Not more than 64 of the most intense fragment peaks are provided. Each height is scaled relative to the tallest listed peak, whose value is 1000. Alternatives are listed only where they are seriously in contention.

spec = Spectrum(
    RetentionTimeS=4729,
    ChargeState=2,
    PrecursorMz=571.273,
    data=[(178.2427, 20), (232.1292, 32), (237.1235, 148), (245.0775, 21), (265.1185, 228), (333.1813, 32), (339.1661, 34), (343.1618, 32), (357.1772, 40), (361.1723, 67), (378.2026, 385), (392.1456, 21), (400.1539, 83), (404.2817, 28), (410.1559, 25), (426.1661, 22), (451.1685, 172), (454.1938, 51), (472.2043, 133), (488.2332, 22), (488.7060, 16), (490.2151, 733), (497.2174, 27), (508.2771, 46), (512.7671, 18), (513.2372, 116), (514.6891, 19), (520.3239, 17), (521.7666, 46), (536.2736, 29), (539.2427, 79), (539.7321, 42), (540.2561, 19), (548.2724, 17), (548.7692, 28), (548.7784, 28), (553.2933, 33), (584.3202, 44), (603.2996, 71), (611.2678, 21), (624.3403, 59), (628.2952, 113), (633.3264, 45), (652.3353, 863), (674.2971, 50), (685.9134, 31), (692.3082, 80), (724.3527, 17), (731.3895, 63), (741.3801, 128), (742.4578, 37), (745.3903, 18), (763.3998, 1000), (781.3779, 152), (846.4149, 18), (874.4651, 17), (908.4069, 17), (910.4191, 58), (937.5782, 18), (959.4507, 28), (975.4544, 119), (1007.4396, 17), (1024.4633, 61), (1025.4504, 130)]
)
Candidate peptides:
1. YFDLIEENV (confidence 0.99)
Calculated monoisotopic mass: 1140.5339 Da
Share of listed intensity explained: 37%
Bond coverage: 6 of 8
Source protein: Histone-lysine N-methyltransferase SETD2 (SETD2, Q9BYW2)
Protein positions: 1472-1480
Protein's organism: Homo sapiens
Fragment assignments:
232.1292 → y_2
361.1723 → y_3
490.2151 → y_4
603.2996 → y_5
426.1661 → b_3
652.3353 → b_5
781.3779 → b_6
910.4191 → b_7
1024.4633 → b_8
343.1618 → y_3-H2O
472.2043 → y_4-H2O
1007.4396 → b_8-NH3
624.3403 → a_5
Likely interfering peptide: TYIPGTQITF/2 at m/z 570.80, with b_2 265.1185, b_3 378.2026, y_4 508.2771, b_6 633.3264, y_7 763.3998, b_8 874.4651

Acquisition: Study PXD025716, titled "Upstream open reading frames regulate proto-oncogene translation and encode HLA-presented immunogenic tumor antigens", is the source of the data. The sample was taken from Homo sapiens. The analysis was done without digesting the sample with a protease. Frag. method: CID.